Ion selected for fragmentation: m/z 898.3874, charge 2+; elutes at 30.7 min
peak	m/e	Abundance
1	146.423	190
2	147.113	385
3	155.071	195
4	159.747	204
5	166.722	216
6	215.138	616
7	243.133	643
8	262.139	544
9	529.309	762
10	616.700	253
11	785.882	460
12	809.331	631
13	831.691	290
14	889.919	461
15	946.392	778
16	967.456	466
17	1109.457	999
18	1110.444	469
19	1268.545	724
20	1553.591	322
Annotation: 147.113 (y(1)), 215.138 (a(2)), 243.133 (b(2)), 262.139 (y(2)), 809.331 (y(7)), 946.392 (y(8)), 1109.457 (y(9))
Ranked matches:
- IESEEVYHGTMEEDK (confidence 0.90)
Error: -0.9 ppm; Bond coverage: 6 of 14; From protein: Interphotoreceptor matrix proteoglycan 1 (IMPG1, Q17R60); Residues: 330-344; Organism: Homo sapiens

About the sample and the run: Source organism: Homo sapiens. The digest was prepared with trypsin. Acquired on Orbitrap Fusion Lumos.